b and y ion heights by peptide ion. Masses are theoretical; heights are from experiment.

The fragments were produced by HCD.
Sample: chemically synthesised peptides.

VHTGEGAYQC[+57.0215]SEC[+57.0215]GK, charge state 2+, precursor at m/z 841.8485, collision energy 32
	237.135,1.000 b2+
	1446.562,0.580 y13+
	792.314,0.350 y14++
	1345.515,0.310 y12+
	364.165,0.210 y3+
	1159.451,0.210 y10+
	338.182,0.200 b3+
	740.270,0.190 y6+
	1031.392,0.150 y8+
	204.134,0.110 y2+
	580.240,0.110 y5+
	868.329,0.100 y7+
	493.208,0.070 y4+
	652.305,0.070 b7+
	524.246,0.060 b5+
	1102.429,0.060 y9+
	815.368,0.050 b8+
	943.427,0.050 b9+
	1288.493,0.050 y11+
	147.113,0.030 y1+
	1319.532,0.030 b12+
	395.204,0.020 b4+
	1103.458,0.020 b10+
	1190.490,0.020 b11+
	581.268,0.010 b6+
	723.785,0.010 y13++

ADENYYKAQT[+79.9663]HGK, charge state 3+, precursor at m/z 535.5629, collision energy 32
	187.071,1.000 b2+
	709.809,0.750 y11++
	767.322,0.610 y12++
	588.266,0.570 y9++
	721.303,0.530 y6+
	645.287,0.510 y10++
	204.134,0.340 y2+
	341.193,0.320 y3+
	506.734,0.300 y8++
	849.398,0.250 y7+
	1012.461,0.230 y8+
	425.203,0.190 y7++
	316.114,0.140 b3+
	361.155,0.130 y6++
	147.113,0.100 y1+
	430.157,0.070 b4+
	650.266,0.070 y5+
	884.378,0.070 b7+
	1175.525,0.050 y9+

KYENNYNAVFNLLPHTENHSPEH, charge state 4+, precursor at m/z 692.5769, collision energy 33
	592.758,1.000 y10++
	156.077,0.920 y1+
	382.172,0.570 y3+
	649.294,0.480 b5+
	499.222,0.420 b8++
	1184.508,0.410 y10+
	997.437,0.350 b8+
	544.231,0.260 y9++
	836.397,0.250 y14++
	469.204,0.200 y4+
	812.357,0.170 b6+
	926.400,0.170 b7+
	950.396,0.140 y8+
	463.704,0.130 b7++
	762.863,0.130 y13++
	1096.506,0.130 b9+
	421.208,0.110 b3+
	705.842,0.100 y12++
	285.119,0.060 y2+
	292.166,0.060 b2+
	606.263,0.060 y5+
	720.306,0.060 y6+
	849.349,0.060 y7+
	406.682,0.050 b6++
	828.396,0.050 b21+++
	1087.455,0.050 y9+
	885.932,0.040 y15++
	325.151,0.030 b5++
	475.702,0.030 y8++
	735.854,0.030 b12++
	921.450,0.030 y16++
	395.508,0.020 y10+++
	548.757,0.020 b9++
	1297.592,0.010 y11+

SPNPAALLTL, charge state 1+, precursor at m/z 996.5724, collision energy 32
	538.262,1.000 b6+
	651.346,0.970 b7+
	467.225,0.470 b5+
	764.430,0.390 b8+
	698.445,0.230 y7+
	299.135,0.170 b3+
	185.092,0.130 b2+
	865.478,0.100 b9+
	396.188,0.090 b4+
	233.150,0.050 y2+
	459.318,0.010 y4+

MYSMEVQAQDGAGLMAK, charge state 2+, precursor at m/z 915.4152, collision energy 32
	961.477,1.000 y10+
	647.354,0.720 y7+
	1089.536,0.720 y11+
	382.143,0.710 b3+
	1188.604,0.670 y12+
	295.111,0.490 b2+
	762.381,0.490 y8+
	519.296,0.480 y5+
	890.440,0.410 y9+
	1317.647,0.390 y13+
	349.190,0.330 y3+
	1535.719,0.270 y15+
	218.150,0.240 y2+
	147.113,0.170 y1+
	642.226,0.150 b5+
	1448.687,0.150 y14+
	462.274,0.130 y4+
	590.333,0.120 y6+
	513.184,0.060 b4+
	940.390,0.040 b8+
	869.353,0.030 b7+
	1183.476,0.030 b10+

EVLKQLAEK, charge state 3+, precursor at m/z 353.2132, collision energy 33
	147.113,1.000 y1+
	347.193,0.900 y3+
	276.155,0.410 y2+
	460.277,0.370 y4+
	588.335,0.290 y5+
	358.719,0.180 y6++
	716.430,0.170 y6+
	415.261,0.070 y7++
	342.202,0.050 b3+
	229.118,0.030 b2+
	174.100,0.020 y3++
	598.356,0.020 b5+
	829.514,0.010 y7+

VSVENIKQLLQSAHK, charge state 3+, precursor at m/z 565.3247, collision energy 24
	797.949,1.000 y14++
	754.433,0.850 y13++
	704.899,0.390 y12++
	187.108,0.220 b2+
	570.299,0.180 y5+
	640.378,0.170 y11++
	683.383,0.110 y6+
	442.241,0.070 y4+
	705.901,0.070 b13++
	526.814,0.050 y9++
	583.356,0.050 y10++
	796.468,0.050 y7+
	147.113,0.040 y1+
	642.346,0.040 b6+
	774.431,0.040 b14++
	898.499,0.040 b8+
	342.195,0.030 y6++
	449.753,0.030 b8++
	462.767,0.030 y8++
	1011.583,0.030 b9+
	284.172,0.020 y2+
	415.219,0.020 b4+
	562.837,0.020 b10++
	770.441,0.020 b7+
	924.526,0.020 y8+

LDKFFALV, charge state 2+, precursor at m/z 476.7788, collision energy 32
	722.387,1.000 b6+
	118.086,0.730 y1+
	231.170,0.360 y2+
	835.471,0.220 b7+
	839.466,0.160 y7+
	651.350,0.150 b5+
	229.118,0.130 b2+
	357.213,0.130 b3+
	504.282,0.130 b4+
	724.439,0.090 y6+

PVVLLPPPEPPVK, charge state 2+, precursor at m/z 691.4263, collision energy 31
	860.488,1.000 y8+
	409.281,0.490 b4+
	296.197,0.460 b3+
	440.287,0.250 y4+
	197.128,0.240 b2+
	763.435,0.180 y7+
	522.365,0.130 b5+
	973.572,0.100 y9+
	666.382,0.080 y6+
	1086.656,0.060 y10+
	147.113,0.050 y1+
	430.747,0.050 y8++
	1185.724,0.050 y11+

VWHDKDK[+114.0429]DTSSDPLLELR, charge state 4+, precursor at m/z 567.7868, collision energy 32
	530.330,1.000 y4+
	764.837,0.470 b12++
	417.246,0.350 y3+
	288.203,0.270 y2+
	643.414,0.240 y5+
	370.737,0.180 y6++
	740.466,0.140 y6+
	175.119,0.090 y1+
	423.214,0.080 b3+
	813.363,0.070 b13++
	286.155,0.050 b2+
	663.807,0.050 b10++
	707.323,0.050 b11++
	620.291,0.040 b9++
	869.905,0.040 b14++
	265.668,0.030 y4++
	510.227,0.030 b12+++
	538.241,0.030 b4+
	542.578,0.020 b13+++
	569.767,0.020 b8++
	781.363,0.020 b6+
	1138.528,0.020 b8+
	666.336,0.010 b5+
	1023.501,0.010 b7+

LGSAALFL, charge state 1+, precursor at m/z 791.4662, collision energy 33
	400.219,1.000 b5+
	279.170,0.250 y2+
	513.303,0.220 b6+
	258.145,0.130 b3+
	329.182,0.130 b4+
	660.372,0.050 b7+

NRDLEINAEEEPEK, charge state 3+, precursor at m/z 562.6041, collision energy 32
	628.305,1.000 b5+
	373.208,0.400 y3+
	831.373,0.270 y7+
	741.389,0.260 b6+
	760.336,0.240 y6+
	631.293,0.230 y5+
	945.416,0.200 y8+
	499.262,0.170 b4+
	855.432,0.130 b7+
	502.251,0.070 y4+
	386.178,0.060 b3+
	147.113,0.050 y1+
	314.656,0.030 b5++
	463.738,0.030 b8++
	926.469,0.030 b8+
	271.151,0.020 b2+
	276.155,0.020 y2+
	428.220,0.020 b7++
	1058.500,0.020 y9+
	416.190,0.010 y7++

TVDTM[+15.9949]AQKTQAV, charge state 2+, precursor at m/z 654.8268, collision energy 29
	201.123,1.000 b2+
	1108.530,0.840 y10+
	189.123,0.530 y2+
	745.420,0.520 y7+
	546.325,0.450 y5+
	316.150,0.410 b3+
	892.456,0.350 y8+
	993.503,0.320 y9+
	992.472,0.300 b9+
	674.383,0.280 y6+
	596.287,0.250 b11++
	1120.530,0.210 b10+
	118.086,0.200 y1+
	417.198,0.200 b4+
	763.329,0.190 b7+
	560.769,0.170 b10++
	496.740,0.150 b9++
	497.255,0.150 y9++
	564.233,0.120 b5+
	891.424,0.110 b8+
	635.271,0.100 b6+
	418.230,0.090 y4+
	317.182,0.070 y3+
	446.731,0.070 y8++
	446.216,0.050 b8++
	1191.567,0.050 b11+
	554.769,0.040 y10++
	604.303,0.020 y11++
	1207.599,0.020 y11+

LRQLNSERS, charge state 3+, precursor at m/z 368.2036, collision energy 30
	398.251,1.000 b3+
	478.226,0.970 y4+
	592.269,0.470 y5+
	270.192,0.440 b2+
	391.194,0.400 y3+
	511.335,0.380 b4+
	262.151,0.270 y2+
	495.260,0.190 y8++
	199.629,0.120 b3++
	106.050,0.110 y1+
	625.378,0.110 b5+
	239.616,0.050 y4++